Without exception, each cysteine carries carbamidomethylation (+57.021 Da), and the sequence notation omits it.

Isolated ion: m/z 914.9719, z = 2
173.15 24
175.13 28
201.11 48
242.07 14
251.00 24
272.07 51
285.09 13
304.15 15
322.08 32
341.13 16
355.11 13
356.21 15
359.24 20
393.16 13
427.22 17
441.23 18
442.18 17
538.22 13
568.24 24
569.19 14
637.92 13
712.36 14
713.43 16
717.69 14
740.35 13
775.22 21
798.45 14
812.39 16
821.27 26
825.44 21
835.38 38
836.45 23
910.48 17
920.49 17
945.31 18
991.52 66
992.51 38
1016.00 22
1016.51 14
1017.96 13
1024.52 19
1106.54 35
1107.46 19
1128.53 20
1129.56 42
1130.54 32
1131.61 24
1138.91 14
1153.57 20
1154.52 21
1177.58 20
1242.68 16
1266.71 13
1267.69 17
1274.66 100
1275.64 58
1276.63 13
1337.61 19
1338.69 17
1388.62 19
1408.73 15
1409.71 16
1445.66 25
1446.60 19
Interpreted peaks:
* 175.13 = y1
* 251.00 = b2
* 304.15 = y2 or b3-H2O
* 322.08 = b3
* 393.16 = a4
* 441.23 = y3
* 740.35 = y5
* 910.48 = y7
* 1024.52 = y8
* 1153.57 = y9
* 1266.71 = y10
* 1337.61 = y11
* 1338.69 = y11+i
* 1388.62 = b13
* 1408.73 = y12
* 1409.71 = y12+i
Proposed sequence: SYAVAALENVALWHER [90%]
Mass error: +1.3 ppm
Share of listed intensity explained: 20%
Measured neutral mass: 1827.929 Da

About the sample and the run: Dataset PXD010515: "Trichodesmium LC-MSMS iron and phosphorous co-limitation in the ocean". The biological material was derived from Trichodesmium erythraeum IMS101. Recorded for this sample: strain: IMS101. The protease used was trypsin. Instrument: Orbitrap Fusion. MS2 resolution: low (0.5 m/z tolerance).